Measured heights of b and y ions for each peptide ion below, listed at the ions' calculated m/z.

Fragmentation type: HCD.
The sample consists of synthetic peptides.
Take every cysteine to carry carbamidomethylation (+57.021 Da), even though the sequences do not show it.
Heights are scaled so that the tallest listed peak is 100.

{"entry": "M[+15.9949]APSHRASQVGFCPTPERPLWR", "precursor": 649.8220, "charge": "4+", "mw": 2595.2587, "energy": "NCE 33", "mz": [175.1190,219.0798,364.2217,437.8924,477.2694,491.7298,527.7933,569.7747,571.3351,576.3196,634.3210,656.3350,686.3548,729.8692,732.0411,758.3799,761.0518,793.4026,807.9141,817.0817,871.9434,915.4594], "intensity": [8,11,4,1,2,3,2,3,3,15,18,6,3,4,7,17,18,100,5,8,2,2], "ann": ["y1","b2","y5^2","y10^3","y7^2","b9^2","y8^2","b11^2","y4","y9^2","y16^3","y10^2","y17^3","y11^2","y18^3","y12^2","y19^3","y20^3","y13^2","y21^3","y14^2","y15^2"]}

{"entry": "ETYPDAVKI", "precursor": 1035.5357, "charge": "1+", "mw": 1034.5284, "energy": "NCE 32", "mz": [231.0975,260.1969,359.2653,394.1609,430.3024,545.3293,606.2406,642.3821,677.2777,776.3461,805.4454,904.4411,906.4931], "intensity": [9,64,16,10,23,3,7,100,37,20,19,7,3], "ann": ["b2","y2","y3","b3","y4","y5","b5","y6","b6","b7","y7","b8","y8"]}

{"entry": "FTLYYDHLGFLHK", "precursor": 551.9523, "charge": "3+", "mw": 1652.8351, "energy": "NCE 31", "mz": [147.1128,249.1234,284.1717,397.2558,426.2480,483.7614,544.3242,565.2931,601.3456,646.8248,703.3668,714.4297,753.8906,851.4886,966.5156,1129.5789], "intensity": [44,51,23,6,20,15,5,48,40,95,100,23,47,15,19,19], "ann": ["y1","b2","y2","y3","y7^2","y8^2","y4","y9^2","y5","y10^2","y11^2","y6","y12^2","y7","y8","y9"]}

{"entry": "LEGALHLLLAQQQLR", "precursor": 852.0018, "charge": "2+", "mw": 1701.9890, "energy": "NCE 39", "mz": [175.1190,243.1339,288.2030,300.1554,371.1925,416.2616,484.2766,544.3202,610.3671,621.3355,672.3787,734.4196,743.4158,847.5036,856.4999,960.5877,969.5840,1082.6681,1219.7269,1332.8110,1460.8696], "intensity": [32,25,9,54,28,5,4,8,3,29,15,18,41,12,56,4,100,83,39,6,5], "ann": ["y1","b2","y2","b3","b4","y3","b5","y4","y10^2","b6","y5","b7","y6","b8","y7","b9","y8","y9","y10","y11","y13"]}

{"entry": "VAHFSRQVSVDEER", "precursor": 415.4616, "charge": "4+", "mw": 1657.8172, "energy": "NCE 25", "mz": [171.1128,175.1190,274.6192,276.1488,304.1616,308.1717,309.1716,324.1534,338.1823,413.7196,433.2041,455.2401,463.2538,496.9112,506.7698,520.5902,548.2311,556.3040,613.8174,647.2995,676.3337,734.3315,826.4318,925.5002,1012.5323], "intensity": [2,10,8,1,29,10,5,2,13,27,41,1,41,2,100,6,79,6,13,10,4,1,3,1,2], "ann": ["b2","y1","y4^2","b7^3","y2","b3","b8^3","y5^2","b9^3","b7^2","y3","b4","b8^2","y12^3","b9^2","y13^3","y4","b10^2","b11^2","y5","y11^2","y6","b7","b8","b9"]}

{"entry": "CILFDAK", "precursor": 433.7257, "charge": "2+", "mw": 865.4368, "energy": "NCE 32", "mz": [147.1128,218.1499,274.1220,297.1683,333.1768,387.2061,480.2453,593.3293,706.4134], "intensity": [34,94,41,1,43,8,47,100,13], "ann": ["y1","y2","b2","y5^2","y3","b3","y4","y5","y6"]}

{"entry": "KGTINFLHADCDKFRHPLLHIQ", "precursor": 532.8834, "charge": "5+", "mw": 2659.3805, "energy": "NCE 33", "mz": [147.0764,186.1237,257.6528,260.1605,287.1714,360.7238,397.2194,400.2554,429.2532,456.2585,510.3035,514.2984,521.9453,549.2905,560.2876,580.8380,583.9666,629.6530,644.8855,647.6564,661.3668,667.3476,686.8193,716.3704,717.7021,720.4403,754.3847,755.3967,774.4509,792.0794,801.0831,839.9277,875.4463,943.9758,1132.5914], "intensity": [100,4,1,29,2,26,7,4,2,5,10,9,4,5,3,6,7,31,3,10,15,6,3,5,10,3,10,24,6,9,5,3,5,4,2], "ann": ["y1","b2","b5^2","y2","b3","y6^2","y3","b4","y7^2","b8^2","y4","b5","y12^3","b10^2","y13^3","y9^2","y14^3","y15^3","y10^2","b16^3","b6","y16^3","b12^2","y17^3","b18^3","y6","y18^3","b19^3","b7","y19^3","b20^3","y13^2","y14^2","y15^2","b19^2"]}

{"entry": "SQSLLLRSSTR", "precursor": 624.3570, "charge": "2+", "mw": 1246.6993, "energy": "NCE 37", "mz": [175.1190,216.0979,276.1666,303.1299,363.1987,416.2140,416.7536,450.2307,516.8116,529.2980,580.8409,606.3318,798.4832,832.4999,972.5472,1073.5950], "intensity": [80,100,5,56,5,9,6,44,8,6,14,5,17,5,24,20], "ann": ["y1","b2","y2","b3","y3","b4","y7^2","y4","y9^2","b5","y10^2","y5","b7","y7","b9","b10"]}

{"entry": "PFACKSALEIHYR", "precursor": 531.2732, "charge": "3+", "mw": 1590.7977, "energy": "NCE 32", "mz": [175.1190,238.1242,245.1284,294.6663,316.1656,338.1823,381.6838,415.7296,475.2412,494.7642,502.7471,558.8116,588.3253,604.2912,638.8270,674.3455,717.3679,747.8798,762.3604,830.4519,875.4444,901.4890,988.5211,1004.4870,1116.6160], "intensity": [36,25,37,27,12,38,9,28,98,6,43,35,73,7,54,100,95,86,10,50,8,44,92,11,29], "ann": ["y1","y3^2","b2","y4^2","b3","y2","b7^2","y6^2","y3","y8^2","b9^2","y9^2","y4","b5","y10^2","y11^2","y5","y12^2","b7","y6","b8","y7","y8","b9","y9"]}

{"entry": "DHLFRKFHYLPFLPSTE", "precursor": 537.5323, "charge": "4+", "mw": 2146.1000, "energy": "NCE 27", "mz": [148.0604,249.1081,253.0931,366.1772,415.5490,433.1929,453.2437,485.5946,534.6174,541.2881,572.3121,604.6630,622.8198,679.3618,797.4417,801.4224,857.9645,950.0068], "intensity": [70,38,8,3,4,14,79,17,17,4,27,4,7,38,2,68,100,2], "ann": ["y1","y2","b2","b3","b9^3","y4","b10^3","b11^3","b12^3","b8^2","b13^3","b14^3","b9^2","b10^2","b6","b12^2","b13^2","b15^2"]}